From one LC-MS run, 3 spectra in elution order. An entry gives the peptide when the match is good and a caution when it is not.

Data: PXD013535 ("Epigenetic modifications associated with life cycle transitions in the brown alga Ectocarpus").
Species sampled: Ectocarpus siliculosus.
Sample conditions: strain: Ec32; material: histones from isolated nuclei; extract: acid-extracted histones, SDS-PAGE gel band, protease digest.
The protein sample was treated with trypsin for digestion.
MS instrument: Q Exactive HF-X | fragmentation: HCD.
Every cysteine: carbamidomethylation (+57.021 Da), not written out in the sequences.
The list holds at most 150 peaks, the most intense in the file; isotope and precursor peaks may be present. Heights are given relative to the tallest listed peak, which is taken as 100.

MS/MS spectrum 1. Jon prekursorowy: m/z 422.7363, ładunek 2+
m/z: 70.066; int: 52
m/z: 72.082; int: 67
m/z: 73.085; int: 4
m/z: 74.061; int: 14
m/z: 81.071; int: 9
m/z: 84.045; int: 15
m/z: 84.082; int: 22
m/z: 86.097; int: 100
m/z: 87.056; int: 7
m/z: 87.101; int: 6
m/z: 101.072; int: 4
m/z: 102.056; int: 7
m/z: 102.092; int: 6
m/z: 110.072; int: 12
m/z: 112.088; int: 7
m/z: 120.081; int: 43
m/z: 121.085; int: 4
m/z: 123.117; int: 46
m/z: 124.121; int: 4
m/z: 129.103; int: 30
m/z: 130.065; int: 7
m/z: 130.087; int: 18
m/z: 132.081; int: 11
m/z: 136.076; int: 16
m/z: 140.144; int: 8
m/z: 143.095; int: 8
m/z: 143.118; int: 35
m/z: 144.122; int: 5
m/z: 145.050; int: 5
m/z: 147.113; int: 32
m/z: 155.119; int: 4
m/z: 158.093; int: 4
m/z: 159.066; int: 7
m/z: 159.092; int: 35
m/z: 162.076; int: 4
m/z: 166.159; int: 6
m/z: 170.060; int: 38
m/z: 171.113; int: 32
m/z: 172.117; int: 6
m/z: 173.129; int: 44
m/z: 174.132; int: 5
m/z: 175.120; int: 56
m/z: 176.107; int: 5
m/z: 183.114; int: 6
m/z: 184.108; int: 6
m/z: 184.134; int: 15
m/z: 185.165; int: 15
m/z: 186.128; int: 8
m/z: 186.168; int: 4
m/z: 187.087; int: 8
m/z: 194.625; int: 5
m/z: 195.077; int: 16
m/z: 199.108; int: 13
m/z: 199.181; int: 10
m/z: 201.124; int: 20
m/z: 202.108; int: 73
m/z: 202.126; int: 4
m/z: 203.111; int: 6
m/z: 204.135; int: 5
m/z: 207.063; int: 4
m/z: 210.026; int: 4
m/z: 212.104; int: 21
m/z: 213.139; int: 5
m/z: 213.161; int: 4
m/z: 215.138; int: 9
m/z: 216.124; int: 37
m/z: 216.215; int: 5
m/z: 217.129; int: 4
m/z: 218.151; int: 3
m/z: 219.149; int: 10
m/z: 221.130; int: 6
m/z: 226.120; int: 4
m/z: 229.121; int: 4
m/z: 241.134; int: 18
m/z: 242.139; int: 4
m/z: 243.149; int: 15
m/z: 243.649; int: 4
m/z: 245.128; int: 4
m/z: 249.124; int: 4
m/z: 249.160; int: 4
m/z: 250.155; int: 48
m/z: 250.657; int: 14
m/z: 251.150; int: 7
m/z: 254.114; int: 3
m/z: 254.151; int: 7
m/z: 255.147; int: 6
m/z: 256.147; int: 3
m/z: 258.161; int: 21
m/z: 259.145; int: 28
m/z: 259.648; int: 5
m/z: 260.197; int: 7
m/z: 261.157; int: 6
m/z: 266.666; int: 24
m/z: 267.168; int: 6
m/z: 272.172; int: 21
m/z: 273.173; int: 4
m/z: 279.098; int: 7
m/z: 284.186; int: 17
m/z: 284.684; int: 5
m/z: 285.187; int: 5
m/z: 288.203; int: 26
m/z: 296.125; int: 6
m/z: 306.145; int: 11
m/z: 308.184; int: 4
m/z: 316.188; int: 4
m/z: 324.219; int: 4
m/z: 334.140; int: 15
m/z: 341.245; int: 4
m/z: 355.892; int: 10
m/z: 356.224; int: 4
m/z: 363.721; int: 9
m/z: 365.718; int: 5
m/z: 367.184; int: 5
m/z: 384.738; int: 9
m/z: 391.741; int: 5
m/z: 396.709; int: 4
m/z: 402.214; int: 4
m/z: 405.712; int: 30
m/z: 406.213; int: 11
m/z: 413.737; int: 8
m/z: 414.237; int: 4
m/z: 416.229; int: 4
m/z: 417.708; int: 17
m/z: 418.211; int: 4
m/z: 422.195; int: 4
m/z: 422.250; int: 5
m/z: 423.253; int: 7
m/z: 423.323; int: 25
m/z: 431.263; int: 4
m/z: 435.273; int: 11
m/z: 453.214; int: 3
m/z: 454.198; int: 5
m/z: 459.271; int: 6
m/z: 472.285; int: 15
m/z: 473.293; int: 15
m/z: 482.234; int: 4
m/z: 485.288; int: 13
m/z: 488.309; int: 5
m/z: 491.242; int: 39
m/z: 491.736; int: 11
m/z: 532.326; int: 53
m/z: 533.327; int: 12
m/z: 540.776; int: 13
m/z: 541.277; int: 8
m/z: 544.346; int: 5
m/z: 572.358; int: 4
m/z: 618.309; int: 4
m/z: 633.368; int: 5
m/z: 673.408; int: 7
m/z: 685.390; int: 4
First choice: NPTPFLR 0.95
Chemical formula: C39H61N11O10; Monoisotopic mass: 843.4603 Da; Precursor mass error: -2.6 ppm; Intensity explained: 25%; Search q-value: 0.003
Labelled peaks:
70.066 Imm-P
74.061 Imm-T
86.097 Imm-L/I
87.056 a1
87.101 Imm-L/I M+1
112.088 Imm-R-NH3
120.081 Imm-F
121.085 Imm-F M+1
158.093 y1-NH3
175.120 y1
184.108 a2
195.077 b2-NH3
212.104 b2
266.666 y4^2+
267.168 y4^2+ M+1
288.203 y2
296.125 b3-NH3
308.184 y5-H2O^2+
365.718 y6^2+
413.737 prec-H2O^2+
414.237 prec-H2O^2+ M+1
435.273 y3
532.326 y4
533.327 y4 M+1
633.368 y5

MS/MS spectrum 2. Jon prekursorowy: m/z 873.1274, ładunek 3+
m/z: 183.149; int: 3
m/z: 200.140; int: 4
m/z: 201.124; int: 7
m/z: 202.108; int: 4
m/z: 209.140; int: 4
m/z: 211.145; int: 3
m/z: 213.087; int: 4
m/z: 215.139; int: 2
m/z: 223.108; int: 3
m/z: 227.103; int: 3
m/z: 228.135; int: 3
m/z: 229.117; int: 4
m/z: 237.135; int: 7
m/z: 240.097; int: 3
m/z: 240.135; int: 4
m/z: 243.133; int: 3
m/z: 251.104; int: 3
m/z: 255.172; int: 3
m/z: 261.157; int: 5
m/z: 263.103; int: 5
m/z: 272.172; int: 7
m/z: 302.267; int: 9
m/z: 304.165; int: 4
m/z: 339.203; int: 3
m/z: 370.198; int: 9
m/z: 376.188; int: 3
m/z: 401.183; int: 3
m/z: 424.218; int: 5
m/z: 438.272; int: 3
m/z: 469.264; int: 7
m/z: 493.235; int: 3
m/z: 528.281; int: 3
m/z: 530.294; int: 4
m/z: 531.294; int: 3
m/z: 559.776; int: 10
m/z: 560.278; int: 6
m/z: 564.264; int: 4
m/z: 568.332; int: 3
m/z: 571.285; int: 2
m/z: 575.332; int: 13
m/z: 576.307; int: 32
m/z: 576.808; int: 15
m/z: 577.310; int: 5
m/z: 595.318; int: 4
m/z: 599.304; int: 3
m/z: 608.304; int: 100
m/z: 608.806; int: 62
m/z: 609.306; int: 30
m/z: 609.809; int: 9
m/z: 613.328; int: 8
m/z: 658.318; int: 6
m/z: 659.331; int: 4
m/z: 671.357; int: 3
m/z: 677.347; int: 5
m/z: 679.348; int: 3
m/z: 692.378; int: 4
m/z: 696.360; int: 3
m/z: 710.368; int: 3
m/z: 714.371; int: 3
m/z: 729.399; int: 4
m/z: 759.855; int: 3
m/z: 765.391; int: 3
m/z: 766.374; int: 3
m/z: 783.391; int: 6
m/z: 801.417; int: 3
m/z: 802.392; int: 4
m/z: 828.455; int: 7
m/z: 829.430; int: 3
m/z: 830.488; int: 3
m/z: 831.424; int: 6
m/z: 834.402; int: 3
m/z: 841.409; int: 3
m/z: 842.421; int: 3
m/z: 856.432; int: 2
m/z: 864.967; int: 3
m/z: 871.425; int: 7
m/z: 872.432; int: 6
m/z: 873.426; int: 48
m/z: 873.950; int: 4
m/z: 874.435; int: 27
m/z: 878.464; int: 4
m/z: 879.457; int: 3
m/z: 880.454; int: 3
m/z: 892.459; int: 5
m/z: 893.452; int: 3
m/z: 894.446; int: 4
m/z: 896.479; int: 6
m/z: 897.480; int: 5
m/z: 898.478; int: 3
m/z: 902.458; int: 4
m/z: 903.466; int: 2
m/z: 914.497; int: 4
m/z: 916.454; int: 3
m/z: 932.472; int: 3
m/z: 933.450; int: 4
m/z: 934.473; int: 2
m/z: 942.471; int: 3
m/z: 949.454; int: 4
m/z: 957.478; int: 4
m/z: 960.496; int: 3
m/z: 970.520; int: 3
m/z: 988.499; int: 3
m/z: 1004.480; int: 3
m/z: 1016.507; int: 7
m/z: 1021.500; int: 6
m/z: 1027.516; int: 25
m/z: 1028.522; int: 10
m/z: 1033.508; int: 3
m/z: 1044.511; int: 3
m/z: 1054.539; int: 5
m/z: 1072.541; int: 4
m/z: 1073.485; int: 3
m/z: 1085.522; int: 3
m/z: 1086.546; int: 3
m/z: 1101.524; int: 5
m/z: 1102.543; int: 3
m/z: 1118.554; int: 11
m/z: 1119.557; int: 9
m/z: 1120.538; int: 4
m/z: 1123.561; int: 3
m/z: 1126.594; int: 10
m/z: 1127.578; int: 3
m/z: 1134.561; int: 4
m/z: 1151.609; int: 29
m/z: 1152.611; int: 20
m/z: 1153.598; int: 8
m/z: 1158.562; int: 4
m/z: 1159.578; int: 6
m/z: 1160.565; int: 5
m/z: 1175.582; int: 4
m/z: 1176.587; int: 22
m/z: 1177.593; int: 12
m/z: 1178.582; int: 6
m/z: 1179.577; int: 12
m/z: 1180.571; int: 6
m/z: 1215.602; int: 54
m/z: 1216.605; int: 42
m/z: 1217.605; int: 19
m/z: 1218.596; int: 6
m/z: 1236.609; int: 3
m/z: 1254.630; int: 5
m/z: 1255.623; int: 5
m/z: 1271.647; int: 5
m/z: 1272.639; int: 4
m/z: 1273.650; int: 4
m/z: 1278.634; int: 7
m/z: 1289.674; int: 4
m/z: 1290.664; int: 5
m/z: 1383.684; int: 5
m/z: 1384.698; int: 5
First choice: SVGQQITSIFDLIPPETQLVM(+15.99)ER 0.95
Chemical formula: C115H189N29O38S; Monoisotopic mass: 2616.3469 Da; Precursor mass error: +5.1 ppm; Intensity explained: 51%; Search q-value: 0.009
Labelled peaks:
304.165 y2
376.188 internal IFD
559.776 y9^2+
560.278 y9^2+ M+1
576.307 y10-CH4SO^2+
576.808 y10-CH4SO^2+ M+1
577.310 y10-CH4SO^2+ M+2
595.318 b6-H2O
599.304 y10-H2O^2+
608.304 y10^2+
608.806 y10^2+ M+1
609.306 y10^2+ M+2
609.809 y10^2+ M+3
613.328 b6
696.360 b7-H2O
714.371 b7
783.391 b8-H2O
801.417 b8
828.455 y7-CH4SO
892.459 y7
896.479 b9-H2O
897.480 b9-H2O M+1
898.478 b9-H2O M+2
914.497 b9
1004.480 y8-NH3
1021.500 y8
1101.524 y9-NH3
1118.554 y9
1119.557 y9 M+1
1151.609 y10-CH4SO
1152.611 y10-CH4SO M+1
1158.562 b11-H2O
1159.578 b11-NH3
1176.587 b11
1177.593 b11 M+1
1215.602 y10
1216.605 y10 M+1
1217.605 y10 M+2
1271.647 b12-H2O
1289.674 b12

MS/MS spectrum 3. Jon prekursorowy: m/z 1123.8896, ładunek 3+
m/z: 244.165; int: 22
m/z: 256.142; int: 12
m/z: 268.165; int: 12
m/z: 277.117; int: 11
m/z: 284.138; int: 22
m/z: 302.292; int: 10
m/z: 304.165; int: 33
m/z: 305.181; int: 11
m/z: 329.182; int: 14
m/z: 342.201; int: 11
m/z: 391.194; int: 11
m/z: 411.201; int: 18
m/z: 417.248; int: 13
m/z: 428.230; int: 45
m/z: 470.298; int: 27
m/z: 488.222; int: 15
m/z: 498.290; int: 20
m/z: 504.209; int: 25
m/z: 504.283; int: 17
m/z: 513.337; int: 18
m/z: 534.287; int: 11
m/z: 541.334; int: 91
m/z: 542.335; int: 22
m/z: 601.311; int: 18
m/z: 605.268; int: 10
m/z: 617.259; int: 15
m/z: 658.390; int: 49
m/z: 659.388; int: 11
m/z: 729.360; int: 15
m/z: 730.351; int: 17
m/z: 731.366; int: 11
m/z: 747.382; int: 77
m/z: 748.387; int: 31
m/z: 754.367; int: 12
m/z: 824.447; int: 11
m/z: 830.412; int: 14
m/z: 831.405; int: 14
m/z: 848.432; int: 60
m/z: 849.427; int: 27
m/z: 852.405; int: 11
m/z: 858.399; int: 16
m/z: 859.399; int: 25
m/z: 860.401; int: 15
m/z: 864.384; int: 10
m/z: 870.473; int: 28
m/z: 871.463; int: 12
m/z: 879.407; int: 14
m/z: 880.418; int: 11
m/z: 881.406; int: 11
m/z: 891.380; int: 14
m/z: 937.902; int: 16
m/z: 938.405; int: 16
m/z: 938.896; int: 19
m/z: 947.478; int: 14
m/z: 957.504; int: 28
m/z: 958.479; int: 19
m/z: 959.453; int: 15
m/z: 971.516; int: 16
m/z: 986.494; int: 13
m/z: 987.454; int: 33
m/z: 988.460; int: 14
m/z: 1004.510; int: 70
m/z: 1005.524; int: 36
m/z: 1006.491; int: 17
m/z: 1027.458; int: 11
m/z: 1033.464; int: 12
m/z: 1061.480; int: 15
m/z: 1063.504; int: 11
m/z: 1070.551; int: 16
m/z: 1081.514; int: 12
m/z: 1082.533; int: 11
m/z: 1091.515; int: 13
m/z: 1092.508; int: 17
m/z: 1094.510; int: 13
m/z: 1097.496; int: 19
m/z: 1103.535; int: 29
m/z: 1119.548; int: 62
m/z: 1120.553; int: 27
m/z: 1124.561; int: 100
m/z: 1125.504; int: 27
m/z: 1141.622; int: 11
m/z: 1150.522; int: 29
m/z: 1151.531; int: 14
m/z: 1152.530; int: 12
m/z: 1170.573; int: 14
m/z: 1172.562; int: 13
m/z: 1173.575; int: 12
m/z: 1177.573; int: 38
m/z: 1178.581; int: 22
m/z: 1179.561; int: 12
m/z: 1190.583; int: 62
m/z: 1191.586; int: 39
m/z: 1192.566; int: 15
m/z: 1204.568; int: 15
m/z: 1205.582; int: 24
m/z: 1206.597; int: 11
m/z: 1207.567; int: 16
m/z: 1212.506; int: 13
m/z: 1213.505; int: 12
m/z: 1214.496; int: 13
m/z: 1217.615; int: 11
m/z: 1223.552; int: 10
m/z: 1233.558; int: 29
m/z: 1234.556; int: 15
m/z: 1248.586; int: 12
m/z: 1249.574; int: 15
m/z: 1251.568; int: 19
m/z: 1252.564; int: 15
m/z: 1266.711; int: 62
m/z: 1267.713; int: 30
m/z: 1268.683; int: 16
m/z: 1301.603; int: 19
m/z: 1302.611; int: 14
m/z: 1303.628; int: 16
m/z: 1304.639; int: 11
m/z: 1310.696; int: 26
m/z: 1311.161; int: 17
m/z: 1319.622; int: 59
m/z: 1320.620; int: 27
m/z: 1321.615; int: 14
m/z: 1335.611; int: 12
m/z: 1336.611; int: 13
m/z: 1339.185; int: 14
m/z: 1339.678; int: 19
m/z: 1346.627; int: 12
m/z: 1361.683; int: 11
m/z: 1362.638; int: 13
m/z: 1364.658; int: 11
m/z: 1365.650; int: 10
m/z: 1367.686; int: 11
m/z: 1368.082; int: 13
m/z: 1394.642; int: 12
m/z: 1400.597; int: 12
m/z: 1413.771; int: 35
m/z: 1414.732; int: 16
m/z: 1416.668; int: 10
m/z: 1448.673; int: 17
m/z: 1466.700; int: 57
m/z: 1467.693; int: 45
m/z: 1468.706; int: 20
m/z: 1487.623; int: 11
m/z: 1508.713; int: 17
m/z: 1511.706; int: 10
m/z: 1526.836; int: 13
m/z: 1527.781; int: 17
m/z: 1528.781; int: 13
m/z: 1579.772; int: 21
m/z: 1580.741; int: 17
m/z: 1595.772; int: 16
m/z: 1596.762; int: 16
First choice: no confident match